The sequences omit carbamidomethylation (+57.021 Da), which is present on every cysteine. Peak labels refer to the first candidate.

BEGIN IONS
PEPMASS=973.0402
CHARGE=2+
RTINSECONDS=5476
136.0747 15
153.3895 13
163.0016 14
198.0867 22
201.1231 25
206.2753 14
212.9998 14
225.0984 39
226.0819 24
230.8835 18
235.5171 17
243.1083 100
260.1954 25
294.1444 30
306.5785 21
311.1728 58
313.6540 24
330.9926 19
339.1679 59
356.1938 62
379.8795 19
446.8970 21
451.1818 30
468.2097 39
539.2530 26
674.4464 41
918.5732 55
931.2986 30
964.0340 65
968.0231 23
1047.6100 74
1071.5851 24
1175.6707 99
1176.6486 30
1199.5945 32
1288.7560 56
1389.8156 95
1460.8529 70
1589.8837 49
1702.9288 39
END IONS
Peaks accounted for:
y2	260.1954
y6	674.4464
y8	918.5732
y9	1047.6100
y10	1175.6707
y11	1288.7560
y12	1389.8156
y13	1460.8529
y14	1589.8837
b2	243.1083
b3	356.1938
b2-H2O	225.0984
b2-NH3	226.0819
b3-NH3	339.1679
b4-NH3	468.2097
b5-NH3	539.2530
p-H2O++	964.0340
Top candidate: QNIEATLQEIMSTLILK
P(correct): 99%
Chemical formula: C85H149N21O28S
Theoretical neutral mass: 1944.0602 Da
Share of listed intensity explained: 64%
Bond coverage: 10 of 16
From protein: Lipid kinase, YegS/Rv2252/BmrU family (ANACAC_03444, B0MIJ0)
Taxon: Anaerostipes caccae
Measured neutral mass: 1944.066 Da
Stretches of unproven order: Q1-N2, I10-M11, S12-I15, L16-K17

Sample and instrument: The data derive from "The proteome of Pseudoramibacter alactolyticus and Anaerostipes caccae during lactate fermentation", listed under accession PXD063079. Species in the dataset: Anaerostipes caccae and Pseudoramibacter alactolyticus. The protease used was trypsin. Data were collected with HCD fragmentation on Q Exactive.